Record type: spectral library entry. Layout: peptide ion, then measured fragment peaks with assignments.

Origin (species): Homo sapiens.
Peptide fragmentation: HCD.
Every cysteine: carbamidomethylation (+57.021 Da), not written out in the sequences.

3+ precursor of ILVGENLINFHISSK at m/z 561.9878
BEGIN PEAKS
120.0815  0.85 F immonium
129.1029  0.38 y1-H2O
130.0662  0.07
130.0871  0.10 y1-NH3
136.0762  0.58
137.1169  0.09
141.0664  0.08
141.1030  0.10
147.1133  0.20 y1
157.0979  0.09
157.1344  0.05
159.0769  0.20
159.0920  0.21
169.1340  0.06
173.1288  0.07
175.1196  0.08
183.1138  0.06
183.1499  0.19
185.1282  0.24
185.1653  0.21
187.0719  0.30
187.1444  0.07
195.0873  0.05
197.1297  0.06
199.1813  1.00 a2
200.1397  0.24
201.1072  0.07
201.1240  0.83
217.1376  0.06
223.1084  0.08
227.1761  0.52 b2
228.1351  0.11
233.1640  0.06
234.1464  0.09 y2
239.1141  0.29
244.1666  0.06
251.1033  0.07
251.1509  0.16
285.1340  0.07
301.1162  0.35 int(GEN)
321.1781  0.29 y3
341.2133  0.07
352.2017  0.07
399.1759  0.14 int(NFH)
407.2752  0.05
414.2016  0.09 int(GENL)
434.2655  0.09 y4
468.2480  0.06
482.2633  0.08
512.2590  0.32
571.3157  0.24 y5
599.3011  0.06
621.3728  0.06
625.3546  0.08
718.3968  0.21 y6
782.4639  0.09
832.4334  0.53 y7
892.5259  0.07
895.5581  0.06
945.5213  0.40 y8
1003.5610  0.07
1021.5546  0.09
1172.6377  0.09 y10
1244.5006  0.07
END PEAKS
Certainty: high, 99%

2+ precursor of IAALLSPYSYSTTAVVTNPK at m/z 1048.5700
BEGIN PEAKS
110.0718  0.05
120.0810  0.06
136.0755  0.09 Y immonium
157.1335  0.09 a2
185.0930  0.06 int(SP)
185.1284  0.35 b2
201.1235  0.06 int(LS)
211.1441  0.10
213.0867  0.08
227.1755  0.07 int(LL)
233.1280  0.08 int(PY-CO)
244.1656  0.15 y2
253.1906  0.05
254.1499  0.05 int(TAV-H2O)
256.1654  1.00 b3
261.1234  0.08 int(PY)
272.1601  0.05 int(TAV)
277.1183  0.06
296.1973  0.05 int(LLS-H2O)
298.2122  0.15 int(ALL)
314.2069  0.05 int(LLS)
324.2279  0.12
325.1870  0.38
330.1445  0.05 int(SPY-H2O)
341.2546  0.37 a4
343.1975  0.15
348.1548  0.09 int(SPY)
358.2077  0.08 y3
367.2338  0.05
369.2495  0.64 b4
376.1501  0.08
385.2440  0.06 int(ALLS)
410.2758  0.05
411.2525  0.08
423.2593  0.05
428.2868  0.06
437.3117  0.08
438.2704  0.40
454.3396  0.07 a5
456.2813  0.19
459.2556  0.17 y4
465.1988  0.06
482.3336  0.07 b5
524.3464  0.06
551.3533  0.08 b6-H2O
558.3257  0.21 y5
569.3656  0.06 b6
648.2308  0.06
657.3951  0.12 y6
728.4311  0.10 y7
764.3968  0.08
764.8884  0.07
807.9068  0.07 y15²⁺
829.4798  0.10 b8
930.5360  0.09
970.4477  0.08
1017.5562  0.27 y10
1069.5261  0.05
1180.6195  0.16 y11
1267.6504  0.20 b12
1430.7148  0.08 y13
1527.7666  0.97 y14
1614.8024  0.51 y15
1727.8822  0.12 y16
END PEAKS
Certainty: high, 99%

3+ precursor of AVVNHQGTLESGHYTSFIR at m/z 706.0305
BEGIN PEAKS
110.0729  0.37 H immonium
110.4179  0.09
112.6474  0.08
118.4287  0.10
130.1432  0.09
143.1193  0.30 a2
171.1142  0.54 b2
175.1203  0.17 y1
191.8708  0.12
237.6186  0.12
240.8512  0.11
252.1124  0.15 int(NH)
297.8893  0.15
339.5220  0.15
462.2421  0.15 y7²⁺
477.7611  0.16
522.2999  0.34 y4
534.7796  0.22
578.6258  0.19
611.3054  0.18
623.3531  0.72 y5
643.9886  0.22
649.3279  0.59 y17³⁺
734.3706  0.55 y13²⁺
786.4200  1.00 y6
790.3896  0.31 b8-NH3
798.9030  0.19
923.9560  0.29 y16²⁺
938.9309  0.20
981.4981  0.22
1154.5471  0.20
1164.5674  0.24
1196.5651  0.24 y10
1511.7139  0.23
END PEAKS
Certainty: high, 99%

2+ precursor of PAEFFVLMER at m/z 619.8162
BEGIN PEAKS
120.0806  0.05 F immonium
130.4439  0.04
141.1025  0.41 a2
164.1249  0.03
166.9653  0.07
169.0975  0.82 b2
175.1190  0.10 y1
185.2383  0.03
185.5168  0.03
194.0072  0.03
270.1444  0.05 a3
277.1181  0.05 int(EF)
294.9528  0.09
298.1402  0.73 b3
300.9206  0.04
304.1611  0.05 y2
315.0399  0.05
319.0103  0.28
320.3347  0.04
324.9469  0.05
346.9579  0.08
350.9822  0.05
404.2840  0.08
417.2137  0.19 a4
435.2003  0.33 y3
445.2096  0.36 b4
496.9952  0.06
548.2861  0.50 y4
551.3317  0.06
564.2803  0.08 a5
592.2769  0.22 b5
610.8160  0.06 prec-H2O²⁺
647.3569  0.54 y5
691.3457  0.10 b6
763.4003  0.22
794.4254  0.84 y6
884.6905  0.05
941.4955  0.79 y7
1070.5360  1.00 y8
1072.5325  0.28
1141.5668  0.52 y9
END PEAKS
Certainty: high, 99%